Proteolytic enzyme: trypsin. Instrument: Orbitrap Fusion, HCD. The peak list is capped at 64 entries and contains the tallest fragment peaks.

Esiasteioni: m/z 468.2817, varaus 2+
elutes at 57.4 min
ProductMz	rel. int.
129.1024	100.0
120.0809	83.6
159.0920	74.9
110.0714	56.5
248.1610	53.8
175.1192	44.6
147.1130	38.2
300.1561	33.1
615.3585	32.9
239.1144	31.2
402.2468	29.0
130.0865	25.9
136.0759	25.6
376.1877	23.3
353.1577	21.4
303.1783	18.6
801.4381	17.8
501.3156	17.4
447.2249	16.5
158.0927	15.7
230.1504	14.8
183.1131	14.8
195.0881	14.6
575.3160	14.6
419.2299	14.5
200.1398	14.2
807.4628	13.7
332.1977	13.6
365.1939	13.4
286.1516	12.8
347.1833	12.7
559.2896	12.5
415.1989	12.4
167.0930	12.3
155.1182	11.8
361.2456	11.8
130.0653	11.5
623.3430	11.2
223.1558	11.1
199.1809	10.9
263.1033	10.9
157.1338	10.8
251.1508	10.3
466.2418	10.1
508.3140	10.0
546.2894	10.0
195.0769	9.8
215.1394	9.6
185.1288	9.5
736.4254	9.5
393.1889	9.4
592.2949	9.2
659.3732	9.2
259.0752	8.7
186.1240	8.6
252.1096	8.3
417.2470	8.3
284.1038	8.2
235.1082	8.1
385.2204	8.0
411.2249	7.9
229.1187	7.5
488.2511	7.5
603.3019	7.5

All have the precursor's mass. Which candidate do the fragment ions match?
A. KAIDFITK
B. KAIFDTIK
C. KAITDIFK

A. Number of matched b and y ions: 9 for A, 7 for B and 5 for C.

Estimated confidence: confident
Annotation:
147.1130	y1
248.1610	y2
361.2456	y3
508.3140	y4
623.3430	y5
736.4254	y6
807.4628	y7
200.1398	b2
575.3160	b5
129.1024	y1-18
130.0865	y1-17
230.1504	y2-18
183.1131	b2-17
411.2249	b4-17
300.1561	int. AID
376.1877	int. IDF
447.2249	int. AIDF
120.0809	immonium F